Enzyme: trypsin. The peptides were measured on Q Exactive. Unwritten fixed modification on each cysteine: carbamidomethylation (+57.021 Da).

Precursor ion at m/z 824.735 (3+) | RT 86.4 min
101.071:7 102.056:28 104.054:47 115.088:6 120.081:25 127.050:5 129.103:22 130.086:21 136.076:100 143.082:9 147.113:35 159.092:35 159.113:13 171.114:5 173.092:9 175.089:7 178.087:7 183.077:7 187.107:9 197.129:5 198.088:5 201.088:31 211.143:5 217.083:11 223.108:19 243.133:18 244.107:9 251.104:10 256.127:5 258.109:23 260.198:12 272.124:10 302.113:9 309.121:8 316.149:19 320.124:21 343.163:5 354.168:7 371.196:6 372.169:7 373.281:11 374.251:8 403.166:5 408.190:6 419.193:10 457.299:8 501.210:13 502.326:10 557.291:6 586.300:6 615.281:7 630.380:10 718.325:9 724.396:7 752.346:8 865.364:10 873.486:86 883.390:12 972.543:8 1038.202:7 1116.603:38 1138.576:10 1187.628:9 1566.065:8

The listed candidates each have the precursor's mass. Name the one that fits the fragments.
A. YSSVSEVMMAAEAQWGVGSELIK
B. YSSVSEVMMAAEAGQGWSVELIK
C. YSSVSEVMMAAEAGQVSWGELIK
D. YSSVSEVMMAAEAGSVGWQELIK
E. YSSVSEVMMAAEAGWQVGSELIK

Pick D, YSSVSEVMMAAEAGSVGWQELIK.

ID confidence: near certain
Peak identities:
| m/z | ion |
|---|---|
| 101.071 | immonium Q |
| 102.056 | immonium E |
| 104.054 | immonium M |
| 115.088 | AA-CO internal |
| 129.103 | y1-H2O |
| 130.086 | y1-NH3 |
| 136.076 | immonium Y |
| 143.082 | AA internal |
| 147.113 | y1 |
| 159.092 | immonium W |
| 159.113 | SV-CO internal |
| 173.092 | AE-CO internal |
| 183.077 | AE-H2O internal |
| 187.107 | SV internal |
| 201.088 | AE internal |
| 217.083 | SE internal |
| 223.108 | a2 |
| 243.133 | EL internal |
| 244.107 | GW internal |
| 251.104 | b2 |
| 258.109 | QE internal |
| 260.198 | y2 |
| 272.124 | AAE internal |
| 316.149 | VSE internal |
| 320.124 | b3-H2O |
| 343.163 | AAEA internal |
| 372.169 | GWQ internal |
| 373.281 | y3 |
| 403.166 | MAAE internal |
| 419.193 | b4-H2O |
| 501.210 | GWQE internal |
| 502.326 | y4 |
| 630.380 | y5 |
| 752.346 | b7 |
| 865.364 | b8-H2O |
| 873.486 | y7 |
| 883.390 | b8 |
| 972.543 | y8 |
| 1116.603 | y10 |
| 1187.628 | y11 |